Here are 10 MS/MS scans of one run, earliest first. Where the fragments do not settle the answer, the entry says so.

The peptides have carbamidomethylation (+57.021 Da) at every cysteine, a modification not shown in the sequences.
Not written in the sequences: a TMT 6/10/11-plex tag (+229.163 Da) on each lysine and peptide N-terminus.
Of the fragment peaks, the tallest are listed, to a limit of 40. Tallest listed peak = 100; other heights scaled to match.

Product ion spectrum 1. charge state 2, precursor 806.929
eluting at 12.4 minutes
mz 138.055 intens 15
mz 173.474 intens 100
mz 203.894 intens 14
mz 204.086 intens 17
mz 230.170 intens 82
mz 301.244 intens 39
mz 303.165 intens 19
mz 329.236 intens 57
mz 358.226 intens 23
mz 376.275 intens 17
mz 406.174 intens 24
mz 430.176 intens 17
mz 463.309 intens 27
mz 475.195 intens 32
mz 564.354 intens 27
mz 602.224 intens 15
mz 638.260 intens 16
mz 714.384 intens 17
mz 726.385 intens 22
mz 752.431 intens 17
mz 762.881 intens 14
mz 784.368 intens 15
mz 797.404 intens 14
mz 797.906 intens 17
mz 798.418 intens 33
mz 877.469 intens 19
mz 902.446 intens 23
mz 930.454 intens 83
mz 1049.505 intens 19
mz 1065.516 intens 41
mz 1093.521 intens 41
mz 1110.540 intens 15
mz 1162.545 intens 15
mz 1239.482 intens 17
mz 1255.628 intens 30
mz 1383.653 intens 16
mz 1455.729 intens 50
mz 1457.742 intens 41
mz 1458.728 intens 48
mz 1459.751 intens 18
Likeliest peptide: QQCGAQFTSK
Est. probability: 0.65
Peak labels:
m/z 230.170: whole tag
m/z 358.226: b1
m/z 376.275: y1
m/z 463.309: y2
m/z 564.354: y3
m/z 798.418: precursor-NH3++
m/z 902.446: b6
m/z 1049.505: b7
m/z 1110.540: y8-NH3
m/z 1255.628: y9

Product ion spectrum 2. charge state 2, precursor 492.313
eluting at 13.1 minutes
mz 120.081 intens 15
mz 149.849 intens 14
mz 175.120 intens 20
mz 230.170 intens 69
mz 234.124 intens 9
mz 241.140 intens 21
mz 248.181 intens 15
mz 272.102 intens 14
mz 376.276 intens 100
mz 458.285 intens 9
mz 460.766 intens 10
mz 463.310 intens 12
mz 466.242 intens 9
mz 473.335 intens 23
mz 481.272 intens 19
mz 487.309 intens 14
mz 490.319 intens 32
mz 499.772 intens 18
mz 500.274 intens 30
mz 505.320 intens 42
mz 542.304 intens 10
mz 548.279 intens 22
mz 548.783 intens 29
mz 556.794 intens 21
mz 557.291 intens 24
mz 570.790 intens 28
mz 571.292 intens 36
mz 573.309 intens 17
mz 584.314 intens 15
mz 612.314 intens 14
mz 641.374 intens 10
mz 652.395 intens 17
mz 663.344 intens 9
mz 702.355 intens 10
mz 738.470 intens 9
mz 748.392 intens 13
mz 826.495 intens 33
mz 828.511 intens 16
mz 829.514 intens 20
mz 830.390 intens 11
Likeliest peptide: LVGPAAAR
Est. probability: 0.85
Peak labels:
m/z 175.120: y1
m/z 230.170: whole tag
m/z 542.304: y6
m/z 641.374: y7
m/z 738.470: b6

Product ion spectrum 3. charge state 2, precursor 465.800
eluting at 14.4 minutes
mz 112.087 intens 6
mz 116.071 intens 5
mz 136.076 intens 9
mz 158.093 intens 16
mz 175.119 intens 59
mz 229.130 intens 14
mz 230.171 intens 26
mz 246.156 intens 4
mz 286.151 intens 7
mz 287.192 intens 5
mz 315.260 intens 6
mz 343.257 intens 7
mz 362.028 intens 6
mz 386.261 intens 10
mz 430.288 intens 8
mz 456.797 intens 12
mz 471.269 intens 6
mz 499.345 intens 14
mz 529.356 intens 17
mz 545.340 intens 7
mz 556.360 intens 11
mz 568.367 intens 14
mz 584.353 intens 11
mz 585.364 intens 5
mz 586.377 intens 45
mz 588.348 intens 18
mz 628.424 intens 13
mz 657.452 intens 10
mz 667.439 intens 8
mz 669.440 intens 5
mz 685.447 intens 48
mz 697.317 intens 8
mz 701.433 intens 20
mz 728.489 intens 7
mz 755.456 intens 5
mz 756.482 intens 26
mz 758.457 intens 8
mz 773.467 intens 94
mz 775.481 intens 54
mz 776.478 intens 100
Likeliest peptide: GVLSVAR
Est. probability: 0.85
Peak labels:
m/z 112.087: imm. R-NH3
m/z 158.093: y1-NH3
m/z 175.119: y1
m/z 229.130: y2-NH3
m/z 230.171: whole tag
m/z 246.156: y2
m/z 287.192: b1
m/z 386.261: b2
m/z 456.797: precursor-H2O++
m/z 499.345: b3
m/z 545.340: y5
m/z 568.367: b4-H2O
m/z 586.377: b4
m/z 657.452: a5
m/z 667.439: b5-H2O
m/z 685.447: b5
m/z 728.489: a6
m/z 756.482: b6

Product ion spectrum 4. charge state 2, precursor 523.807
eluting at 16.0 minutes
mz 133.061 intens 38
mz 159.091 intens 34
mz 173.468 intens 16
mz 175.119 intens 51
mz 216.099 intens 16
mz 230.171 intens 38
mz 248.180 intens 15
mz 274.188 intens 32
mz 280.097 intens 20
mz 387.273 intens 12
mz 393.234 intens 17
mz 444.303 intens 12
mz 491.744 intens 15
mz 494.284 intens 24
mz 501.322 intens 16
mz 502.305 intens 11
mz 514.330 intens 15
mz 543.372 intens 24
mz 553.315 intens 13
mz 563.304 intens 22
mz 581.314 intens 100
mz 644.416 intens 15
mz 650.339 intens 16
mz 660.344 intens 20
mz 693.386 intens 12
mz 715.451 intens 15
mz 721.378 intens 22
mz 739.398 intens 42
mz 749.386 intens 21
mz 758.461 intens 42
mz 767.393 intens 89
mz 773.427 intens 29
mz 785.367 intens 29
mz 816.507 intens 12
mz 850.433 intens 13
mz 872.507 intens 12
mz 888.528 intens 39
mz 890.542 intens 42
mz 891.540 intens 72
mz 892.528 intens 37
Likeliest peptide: LSDDLVR
Est. probability: 0.55
Peak labels:
m/z 175.119: y1
m/z 230.171: whole tag
m/z 274.188: y2
m/z 387.273: y3
m/z 502.305: y4
m/z 660.344: b4
m/z 773.427: b5
m/z 872.507: b6

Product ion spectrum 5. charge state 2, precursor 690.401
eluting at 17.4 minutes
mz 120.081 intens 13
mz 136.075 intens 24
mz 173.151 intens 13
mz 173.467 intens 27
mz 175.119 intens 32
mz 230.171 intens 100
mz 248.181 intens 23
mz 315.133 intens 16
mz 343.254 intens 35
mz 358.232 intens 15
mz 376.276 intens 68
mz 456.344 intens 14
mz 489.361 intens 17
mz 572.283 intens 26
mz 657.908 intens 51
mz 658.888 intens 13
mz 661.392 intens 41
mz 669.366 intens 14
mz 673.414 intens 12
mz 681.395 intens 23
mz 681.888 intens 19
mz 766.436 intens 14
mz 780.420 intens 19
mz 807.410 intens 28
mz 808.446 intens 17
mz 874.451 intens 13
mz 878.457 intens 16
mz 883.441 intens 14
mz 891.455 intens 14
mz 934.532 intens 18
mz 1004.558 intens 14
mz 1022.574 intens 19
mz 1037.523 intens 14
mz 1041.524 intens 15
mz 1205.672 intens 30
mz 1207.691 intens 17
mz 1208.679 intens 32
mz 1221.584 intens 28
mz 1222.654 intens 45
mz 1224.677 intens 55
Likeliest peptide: unassigned

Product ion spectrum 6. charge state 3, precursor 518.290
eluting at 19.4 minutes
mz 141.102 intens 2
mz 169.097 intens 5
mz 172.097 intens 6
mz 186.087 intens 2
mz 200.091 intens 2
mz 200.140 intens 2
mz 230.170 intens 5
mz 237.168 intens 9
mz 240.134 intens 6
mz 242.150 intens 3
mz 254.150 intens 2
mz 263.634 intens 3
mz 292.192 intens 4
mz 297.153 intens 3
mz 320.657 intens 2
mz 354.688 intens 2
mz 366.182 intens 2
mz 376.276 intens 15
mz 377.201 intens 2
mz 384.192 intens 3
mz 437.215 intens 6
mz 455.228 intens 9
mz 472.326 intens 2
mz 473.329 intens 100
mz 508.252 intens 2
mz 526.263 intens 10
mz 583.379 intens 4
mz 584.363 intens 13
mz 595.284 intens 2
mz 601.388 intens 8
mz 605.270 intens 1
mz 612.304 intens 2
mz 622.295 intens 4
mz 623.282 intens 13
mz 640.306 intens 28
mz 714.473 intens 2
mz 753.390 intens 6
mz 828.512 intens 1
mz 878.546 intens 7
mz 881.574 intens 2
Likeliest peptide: no peptide assigned

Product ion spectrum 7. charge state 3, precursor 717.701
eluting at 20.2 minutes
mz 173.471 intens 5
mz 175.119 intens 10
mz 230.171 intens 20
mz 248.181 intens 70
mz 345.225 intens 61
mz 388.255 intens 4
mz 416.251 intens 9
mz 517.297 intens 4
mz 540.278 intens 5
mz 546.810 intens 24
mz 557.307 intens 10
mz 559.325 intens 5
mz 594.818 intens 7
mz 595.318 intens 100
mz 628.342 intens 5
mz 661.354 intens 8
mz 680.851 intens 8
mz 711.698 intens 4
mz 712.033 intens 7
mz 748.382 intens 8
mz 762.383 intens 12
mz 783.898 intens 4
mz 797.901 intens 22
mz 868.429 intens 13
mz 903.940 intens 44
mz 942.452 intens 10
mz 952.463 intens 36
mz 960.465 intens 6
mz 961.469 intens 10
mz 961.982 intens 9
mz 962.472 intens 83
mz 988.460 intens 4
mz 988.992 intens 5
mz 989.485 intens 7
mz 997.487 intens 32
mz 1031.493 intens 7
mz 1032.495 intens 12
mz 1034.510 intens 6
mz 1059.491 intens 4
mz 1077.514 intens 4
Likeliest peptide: no peptide assigned

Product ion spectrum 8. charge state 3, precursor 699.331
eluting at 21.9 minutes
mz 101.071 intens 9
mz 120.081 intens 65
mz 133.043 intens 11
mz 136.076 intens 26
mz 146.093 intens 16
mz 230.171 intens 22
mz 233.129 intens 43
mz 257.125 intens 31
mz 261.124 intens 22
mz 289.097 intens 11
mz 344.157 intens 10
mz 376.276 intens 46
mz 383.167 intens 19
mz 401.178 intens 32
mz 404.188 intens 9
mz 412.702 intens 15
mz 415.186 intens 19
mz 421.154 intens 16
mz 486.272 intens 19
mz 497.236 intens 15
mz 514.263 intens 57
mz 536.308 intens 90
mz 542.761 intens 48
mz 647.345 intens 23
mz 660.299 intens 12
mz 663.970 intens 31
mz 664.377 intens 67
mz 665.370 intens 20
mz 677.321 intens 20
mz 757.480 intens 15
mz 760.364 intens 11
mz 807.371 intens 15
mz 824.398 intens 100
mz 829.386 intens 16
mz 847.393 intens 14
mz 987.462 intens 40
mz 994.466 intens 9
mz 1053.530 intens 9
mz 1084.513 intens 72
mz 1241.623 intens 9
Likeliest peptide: unidentified

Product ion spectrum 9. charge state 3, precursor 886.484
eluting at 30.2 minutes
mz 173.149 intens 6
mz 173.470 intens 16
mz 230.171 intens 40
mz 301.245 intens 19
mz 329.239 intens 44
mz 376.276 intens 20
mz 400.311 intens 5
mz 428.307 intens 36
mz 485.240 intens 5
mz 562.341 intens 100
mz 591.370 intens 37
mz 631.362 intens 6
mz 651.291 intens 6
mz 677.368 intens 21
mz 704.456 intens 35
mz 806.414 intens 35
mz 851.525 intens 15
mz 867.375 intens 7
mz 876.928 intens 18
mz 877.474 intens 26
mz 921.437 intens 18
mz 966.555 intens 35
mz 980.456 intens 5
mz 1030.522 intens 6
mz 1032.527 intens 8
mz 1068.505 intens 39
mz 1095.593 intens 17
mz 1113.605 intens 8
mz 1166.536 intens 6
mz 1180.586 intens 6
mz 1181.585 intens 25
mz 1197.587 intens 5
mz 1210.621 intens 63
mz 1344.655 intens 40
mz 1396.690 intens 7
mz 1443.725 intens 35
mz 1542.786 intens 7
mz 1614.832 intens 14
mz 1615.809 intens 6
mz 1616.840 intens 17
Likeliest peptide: unassigned

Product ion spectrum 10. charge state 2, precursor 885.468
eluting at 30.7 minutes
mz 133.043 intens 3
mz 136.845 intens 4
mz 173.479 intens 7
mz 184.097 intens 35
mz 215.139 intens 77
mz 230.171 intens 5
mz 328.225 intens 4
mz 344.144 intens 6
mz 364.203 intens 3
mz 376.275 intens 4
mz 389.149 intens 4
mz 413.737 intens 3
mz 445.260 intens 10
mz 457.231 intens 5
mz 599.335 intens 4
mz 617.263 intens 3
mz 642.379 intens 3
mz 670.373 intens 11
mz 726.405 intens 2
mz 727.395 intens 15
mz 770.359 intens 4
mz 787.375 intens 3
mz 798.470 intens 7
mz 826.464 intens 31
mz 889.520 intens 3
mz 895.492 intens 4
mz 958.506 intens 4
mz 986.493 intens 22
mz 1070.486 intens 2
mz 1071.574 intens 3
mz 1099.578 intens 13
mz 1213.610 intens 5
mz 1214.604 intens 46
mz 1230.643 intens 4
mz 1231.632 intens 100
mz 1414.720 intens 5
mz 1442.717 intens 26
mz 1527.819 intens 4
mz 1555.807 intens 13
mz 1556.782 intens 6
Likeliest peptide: unidentified

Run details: Sample origin: Chlamydomonas reinhardtii. Cells grown in TAP or nitrogen-free TAP under continuous light at 25 °C; extracellular vesicles isolated from culture medium and proteins analysed by LC-MS/MS on an Orbitrap Fusion. Sample conditions: material: extracellular vesicles from culture medium. enzyme=trypsin. Spectra from Orbitrap Fusion, fragmentation method HCD.